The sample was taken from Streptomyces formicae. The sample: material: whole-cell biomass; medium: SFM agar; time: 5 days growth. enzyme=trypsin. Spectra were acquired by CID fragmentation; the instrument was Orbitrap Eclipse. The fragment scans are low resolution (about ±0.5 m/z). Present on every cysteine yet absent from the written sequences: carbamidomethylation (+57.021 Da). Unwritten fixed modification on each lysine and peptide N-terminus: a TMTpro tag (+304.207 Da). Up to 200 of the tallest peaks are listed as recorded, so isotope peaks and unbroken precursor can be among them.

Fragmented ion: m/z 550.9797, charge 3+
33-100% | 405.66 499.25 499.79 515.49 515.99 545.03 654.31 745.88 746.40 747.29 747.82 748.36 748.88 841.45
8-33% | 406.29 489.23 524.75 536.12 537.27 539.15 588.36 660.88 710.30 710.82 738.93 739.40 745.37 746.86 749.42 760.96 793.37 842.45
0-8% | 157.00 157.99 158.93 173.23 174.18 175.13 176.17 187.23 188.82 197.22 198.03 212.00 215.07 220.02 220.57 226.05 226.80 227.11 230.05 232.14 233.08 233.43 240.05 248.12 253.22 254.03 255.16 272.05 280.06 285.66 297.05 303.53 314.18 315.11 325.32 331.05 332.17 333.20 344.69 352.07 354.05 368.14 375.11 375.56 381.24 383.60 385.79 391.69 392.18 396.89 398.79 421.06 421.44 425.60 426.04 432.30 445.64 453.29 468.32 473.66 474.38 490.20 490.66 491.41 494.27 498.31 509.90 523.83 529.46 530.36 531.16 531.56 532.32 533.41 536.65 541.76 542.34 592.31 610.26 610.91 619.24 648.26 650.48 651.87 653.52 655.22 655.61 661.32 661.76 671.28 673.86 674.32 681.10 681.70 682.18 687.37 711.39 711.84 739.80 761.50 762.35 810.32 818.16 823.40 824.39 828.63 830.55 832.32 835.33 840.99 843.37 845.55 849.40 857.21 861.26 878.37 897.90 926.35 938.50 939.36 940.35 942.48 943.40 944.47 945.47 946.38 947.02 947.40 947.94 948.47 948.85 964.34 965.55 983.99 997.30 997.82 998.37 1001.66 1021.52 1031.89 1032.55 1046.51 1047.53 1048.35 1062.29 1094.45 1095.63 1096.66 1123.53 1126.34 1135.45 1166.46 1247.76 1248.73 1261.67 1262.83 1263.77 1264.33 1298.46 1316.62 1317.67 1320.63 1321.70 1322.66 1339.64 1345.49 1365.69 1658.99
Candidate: YADRPGVVGTVGR
Est. probability: 99%
PTMs: only the fixed ones
Theoretical neutral mass: 1649.9174 Da
Precursor mass error: -0.1 ppm
Cleavages seen: 10 of 12
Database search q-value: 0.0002
Taxon: Streptomyces formicae
Annotated peaks:
- y(10)++, 499.25
- b(4)++, 405.66
- y(9), 841.45
- parent-H2O+++, 545.03
- b(3), 654.31
- b(12)++, 738.93
- b(11)++, 710.30
- y(5), 489.23
- y(9) 13C, 842.45
- y(6), 588.36
- b(10)++, 660.88
- b(4)-NH3, 793.37
- b(2), 539.15
- b(1), 468.32
- b(7)++, 532.32
- b(3) 13C, 655.22
- y(9)++, 421.44
- b(6)-NH3, 947.40
- y(12)++, 592.31
- y(5) 13C, 490.20
- b(10)-H2O++, 651.87
- b(9)++, 610.26